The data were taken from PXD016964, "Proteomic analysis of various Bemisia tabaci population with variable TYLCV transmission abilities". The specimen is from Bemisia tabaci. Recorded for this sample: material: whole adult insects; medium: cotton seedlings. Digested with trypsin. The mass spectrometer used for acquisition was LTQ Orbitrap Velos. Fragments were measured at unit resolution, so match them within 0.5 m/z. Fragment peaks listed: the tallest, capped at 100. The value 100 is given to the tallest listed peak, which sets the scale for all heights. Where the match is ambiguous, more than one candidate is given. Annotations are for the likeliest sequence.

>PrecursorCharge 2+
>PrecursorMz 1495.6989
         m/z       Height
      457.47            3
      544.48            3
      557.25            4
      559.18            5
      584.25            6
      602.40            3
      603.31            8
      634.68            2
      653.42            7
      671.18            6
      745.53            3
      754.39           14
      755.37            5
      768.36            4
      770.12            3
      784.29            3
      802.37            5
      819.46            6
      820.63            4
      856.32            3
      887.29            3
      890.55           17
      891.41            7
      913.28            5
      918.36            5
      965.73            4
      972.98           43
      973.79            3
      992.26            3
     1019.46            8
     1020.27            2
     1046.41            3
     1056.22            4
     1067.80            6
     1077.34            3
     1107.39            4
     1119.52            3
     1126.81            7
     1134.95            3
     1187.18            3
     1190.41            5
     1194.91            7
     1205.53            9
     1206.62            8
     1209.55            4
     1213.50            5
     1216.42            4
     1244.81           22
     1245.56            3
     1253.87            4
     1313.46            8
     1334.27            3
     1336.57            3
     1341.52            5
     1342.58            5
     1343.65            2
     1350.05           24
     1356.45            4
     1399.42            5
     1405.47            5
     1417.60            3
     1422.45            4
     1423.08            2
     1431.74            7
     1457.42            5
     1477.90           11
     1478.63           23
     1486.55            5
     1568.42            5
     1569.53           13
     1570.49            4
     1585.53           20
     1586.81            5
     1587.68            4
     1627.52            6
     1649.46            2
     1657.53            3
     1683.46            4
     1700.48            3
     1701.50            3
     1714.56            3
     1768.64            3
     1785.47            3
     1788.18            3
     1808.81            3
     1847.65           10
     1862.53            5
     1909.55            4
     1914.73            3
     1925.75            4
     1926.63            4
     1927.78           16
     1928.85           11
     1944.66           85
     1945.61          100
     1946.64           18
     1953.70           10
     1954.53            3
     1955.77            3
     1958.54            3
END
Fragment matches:
819.46 → y7
890.55 → y8 +A
1019.46 → y9 +E
1205.53 → y10 +W
1342.58 → y11 +H
1585.53 → y13 +QD
1847.65 → y15 +FD
1944.66 → y16 +P
972.98 → y16++
1244.81 → y21++
1350.05 → y23++ +PI
602.40 → b5
1046.41 → b9
1405.47 → b12 +PFD
1927.78 → y16-NH3
584.25 → b5-H2O
671.18 → b6-H2O
784.29 → b7-H2O
913.28 → b8-H2O
1768.64 → b15-NH3
1953.70 → b16-H2O
891.41 → y8 M+1
1020.27 → y9 M+1
1206.62 → y10 M+1
1343.65 → y11 M+1
1928.85 → y16-NH3 M+1
1945.61 → y16 M+1
1954.53 → b16-H2O M+1
Ranking:
#1 EYPIVSIEDPFDQDHWEAWSNITAK [firm]
Modifications: none
Molecular formula: C137H192N32O44
Precursor error: +2.1 ppm
Matched intensity: 56%
Bonds covered: 11 of 24
Protein match: Enolase (BEMITA_LOCUS13484, A0A7S5HG60)
Species: Bemisia tabaci
Precursor neutral mass: 2989.383 Da